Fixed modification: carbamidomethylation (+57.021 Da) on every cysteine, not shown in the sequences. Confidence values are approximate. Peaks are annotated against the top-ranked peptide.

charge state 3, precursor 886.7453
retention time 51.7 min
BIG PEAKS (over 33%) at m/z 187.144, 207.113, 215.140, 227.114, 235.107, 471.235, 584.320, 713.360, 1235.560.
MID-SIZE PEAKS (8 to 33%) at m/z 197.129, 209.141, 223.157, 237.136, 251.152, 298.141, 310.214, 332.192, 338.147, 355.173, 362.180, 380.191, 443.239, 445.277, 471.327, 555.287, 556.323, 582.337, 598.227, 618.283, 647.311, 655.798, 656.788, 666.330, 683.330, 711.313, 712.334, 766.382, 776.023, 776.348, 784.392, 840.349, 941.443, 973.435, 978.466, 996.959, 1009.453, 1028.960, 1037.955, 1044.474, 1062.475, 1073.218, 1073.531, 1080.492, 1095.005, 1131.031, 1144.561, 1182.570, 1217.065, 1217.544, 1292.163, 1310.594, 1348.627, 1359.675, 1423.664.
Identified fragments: 227.11 -> y2, 355.17 -> y3, 555.29 -> y5, 784.39 -> y7, 978.47 -> y9, 1235.56 -> y11, 618.28 -> y11++, 1348.63 -> y12, 973.44 -> y17++, 1037.96 -> y18++, 235.11 -> b2, 471.24 -> b4, 584.32 -> b5, 713.36 -> b6, 1044.47 -> b9, 1310.59 -> b11, 655.80 -> b11++, 1423.66 -> b12, 712.33 -> b12++, 338.15 -> y3-NH3, 766.38 -> y7-H2O, 1217.54 -> y11-H2O, 1028.96 -> y18-H2O++, 1359.68 -> b12-CH4SO, 207.11 -> a2, 443.24 -> a4, 556.32 -> a5, 209.14 -> int. VH-CO, 223.16 -> int. HL-CO, 237.14 -> int. VH, 251.15 -> int. HL, 362.18 -> int. HLE-H2O, 380.19 -> int. HLE, 598.23 -> int. PM(+15.99)SHE, 711.31 -> int. PM(+15.99)SHEL
Hits:
#1 SFVHLEPM(+15.99)SHELPCGHTQTVQAH - fairly confident
Modifications: oxidation on M8
Formula: C114H172N34O36S2
Calculated monoisotopic mass: 2657.2115 Da
Matched intensity: 66%
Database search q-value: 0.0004
Protein match: Alpha-2-macroglobulin (A2M, P01023)
Residues: 457-479
Precursor neutral mass: 2657.214 Da
Peptide ends: one end was not made by the enzyme

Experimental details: Organism(s): Homo sapiens. Recorded for this sample: material: wound fluid; clinical group: fingertip amputation wound; treatment: silicone finger cap. Digestion was done with trypsin. Spectrometer: Q Exactive HF.